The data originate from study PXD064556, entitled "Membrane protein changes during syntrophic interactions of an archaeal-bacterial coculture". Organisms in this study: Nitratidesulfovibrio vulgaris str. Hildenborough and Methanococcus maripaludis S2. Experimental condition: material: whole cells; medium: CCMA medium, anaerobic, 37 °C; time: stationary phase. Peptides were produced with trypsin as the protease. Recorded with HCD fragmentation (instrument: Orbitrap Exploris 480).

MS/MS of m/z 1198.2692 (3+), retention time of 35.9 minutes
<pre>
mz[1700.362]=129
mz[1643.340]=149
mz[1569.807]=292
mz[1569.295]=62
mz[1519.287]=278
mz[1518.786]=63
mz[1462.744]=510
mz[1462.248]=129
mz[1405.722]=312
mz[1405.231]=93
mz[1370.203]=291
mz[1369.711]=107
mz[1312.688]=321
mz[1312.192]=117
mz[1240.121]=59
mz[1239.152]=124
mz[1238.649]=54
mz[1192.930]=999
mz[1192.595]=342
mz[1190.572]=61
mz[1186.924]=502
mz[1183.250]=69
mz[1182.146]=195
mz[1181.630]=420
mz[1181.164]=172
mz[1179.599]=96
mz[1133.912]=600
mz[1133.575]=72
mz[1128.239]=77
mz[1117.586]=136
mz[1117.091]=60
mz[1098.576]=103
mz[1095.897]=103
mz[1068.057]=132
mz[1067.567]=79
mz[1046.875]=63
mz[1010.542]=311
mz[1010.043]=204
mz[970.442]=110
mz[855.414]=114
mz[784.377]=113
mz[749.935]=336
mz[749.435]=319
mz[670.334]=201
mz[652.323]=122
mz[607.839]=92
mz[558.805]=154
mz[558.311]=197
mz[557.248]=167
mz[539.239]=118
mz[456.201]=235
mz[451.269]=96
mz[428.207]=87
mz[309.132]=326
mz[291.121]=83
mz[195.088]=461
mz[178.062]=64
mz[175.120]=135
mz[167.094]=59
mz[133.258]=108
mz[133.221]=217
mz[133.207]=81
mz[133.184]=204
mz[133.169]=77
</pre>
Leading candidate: GHNFTLNADFDKVDTAAYDALVVPGGRAPEYIR
Reliability: 99%
Modifications: none | Backbone bonds with an ion: 15 of 32 | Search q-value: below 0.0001 | From protein: ThiJ/PfpI family protein (DVU_0995, Q72DD4) | Residues: 64-96 | Taxon: Nitratidesulfovibrio vulgaris | Neutral mass: 3591.786 Da
Identified fragments:
  175.12 y1
  451.27 y3
  607.84 y11^2
  749.44 y14^2
  1010.04 y19^2
  1117.09 y21^2
  1238.65 y23^2
  1312.19 y24^2
  1369.71 y25^2
  1405.23 y26^2
  1462.25 y27^2
  1518.79 y28^2
  1569.30 y29^2
  1133.58 y31^3
  195.09 b2
  309.13 b3
  456.20 b4
  557.25 b5
  670.33 b6
  784.38 b7
  855.41 b8
  428.21 b8^2
  970.44 b9
  1098.58 y10-NH3
  291.12 b3-H2O
  539.24 b5-H2O
  652.32 b6-H2O
  167.09 a2
  1192.60 prec-NH3^3
  749.94 y14^2 isotope
  1010.54 y19^2 isotope
  1117.59 y21^2 isotope
  1192.93 prec-NH3^3 isotope
  1239.15 y23^2 isotope
  1312.69 y24^2 isotope
  1370.20 y25^2 isotope